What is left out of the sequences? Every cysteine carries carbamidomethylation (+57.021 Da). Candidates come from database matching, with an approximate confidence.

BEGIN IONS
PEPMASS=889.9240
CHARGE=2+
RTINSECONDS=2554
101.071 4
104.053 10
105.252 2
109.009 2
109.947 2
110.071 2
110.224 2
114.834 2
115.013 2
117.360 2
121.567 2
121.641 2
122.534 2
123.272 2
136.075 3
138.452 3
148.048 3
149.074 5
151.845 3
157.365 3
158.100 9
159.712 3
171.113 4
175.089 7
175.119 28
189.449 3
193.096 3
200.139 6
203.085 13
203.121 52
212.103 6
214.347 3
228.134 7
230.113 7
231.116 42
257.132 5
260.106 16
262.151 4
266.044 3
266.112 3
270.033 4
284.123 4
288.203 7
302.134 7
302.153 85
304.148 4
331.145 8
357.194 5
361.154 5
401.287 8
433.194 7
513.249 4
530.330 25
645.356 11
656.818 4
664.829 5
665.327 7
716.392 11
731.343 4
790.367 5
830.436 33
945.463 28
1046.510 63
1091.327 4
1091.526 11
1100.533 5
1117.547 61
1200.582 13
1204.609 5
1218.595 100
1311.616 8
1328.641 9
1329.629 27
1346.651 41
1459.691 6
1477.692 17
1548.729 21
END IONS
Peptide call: MVAMQTATDNADELLR [high, 99%]
Modifications: none
Theoretical neutral mass: 1777.8339 Da
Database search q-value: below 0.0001
What each peak is: 175.119 [y1] | 288.203 [y2] | 401.287 [y3] | 530.330 [y4] | 645.356 [y5] | 716.392 [y6] | 830.436 [y7] | 945.463 [y8] | 1046.510 [y9] | 1117.547 [y10] | 1218.595 [y11] | 1346.651 [y12] | 1477.692 [y13] | 1548.729 [y14] | 231.116 [b2] | 302.153 [b3] | 433.194 [b4] | 1200.582 [y11-H2O] | 1328.641 [y12-H2O] | 1329.629 [y12-NH3] | 664.829 [y12-H2O(2+)] | 1459.691 [y13-H2O] | 203.121 [a2] | 171.113 [int. VA] | 175.089 [int. AM-CO] | 203.085 [int. AM] | 212.103 [int. QT-H2O] | 230.113 [int. QT] | 260.106 [int. MQ] | 331.145 [int. AMQ] | 361.154 [int. MQT] | 101.071 [imm Q] | 104.053 [imm M] | 665.327 [y12-H2O(2+) iso1]

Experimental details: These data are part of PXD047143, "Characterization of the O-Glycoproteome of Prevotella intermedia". Sample organism: Prevotella intermedia ATCC 25611 = DSM 20706. Sample conditions: strain: ATCC 25611. Digestion enzyme: trypsin. Source instrument: Orbitrap Fusion Lumos.